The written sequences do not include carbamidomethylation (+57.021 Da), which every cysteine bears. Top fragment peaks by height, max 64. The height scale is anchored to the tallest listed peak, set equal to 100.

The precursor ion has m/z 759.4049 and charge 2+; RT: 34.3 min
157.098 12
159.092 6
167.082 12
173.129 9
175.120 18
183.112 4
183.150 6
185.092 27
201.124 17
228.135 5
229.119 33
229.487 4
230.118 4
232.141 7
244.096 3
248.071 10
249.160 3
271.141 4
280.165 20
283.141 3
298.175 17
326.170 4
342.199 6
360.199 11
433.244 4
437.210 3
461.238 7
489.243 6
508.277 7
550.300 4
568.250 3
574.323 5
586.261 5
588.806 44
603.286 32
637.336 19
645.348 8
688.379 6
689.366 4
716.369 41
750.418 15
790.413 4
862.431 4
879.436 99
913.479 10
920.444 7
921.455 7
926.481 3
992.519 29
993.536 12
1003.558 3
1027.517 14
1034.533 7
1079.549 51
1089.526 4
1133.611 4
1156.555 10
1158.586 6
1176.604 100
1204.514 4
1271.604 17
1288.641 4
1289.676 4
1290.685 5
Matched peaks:
y1 +R: 175.120
y2 +G: 232.141
y3 +Q: 360.199
y4 +E: 489.243
y5 +N: 603.286
y6 +L: 716.369
y7 +Y: 879.436
y8 +I: 992.519
y9 +S: 1079.549
y10 +P: 1176.604
y10^2: 588.806
y11 +L: 1289.676
y11^2: 645.348
b2 +LD: 229.119
y5-17: 586.261
b5-18: 508.277
a2: 201.124
internal-PS-28: 157.098
internal-PS-18: 167.082
internal-PS: 185.092
internal-LN: 228.135
internal-LPS-18: 280.165
internal-LPS: 298.175
internal-DLP: 326.170
internal-PSIY: 461.238
internal-PSIYL: 574.323
y11+i: 1290.685
Potential peptides:
1. LDLPSIYLNEQGR - 0.99
Calculated monoisotopic mass: 1516.7886 Da | Explained intensity: 72% | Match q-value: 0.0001 | Residues whose order the peaks leave open: L1-D2

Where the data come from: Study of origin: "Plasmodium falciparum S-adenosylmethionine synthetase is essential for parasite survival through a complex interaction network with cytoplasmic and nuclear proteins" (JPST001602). Enzyme used for proteolysis: trypsin. Fragmented using HCD.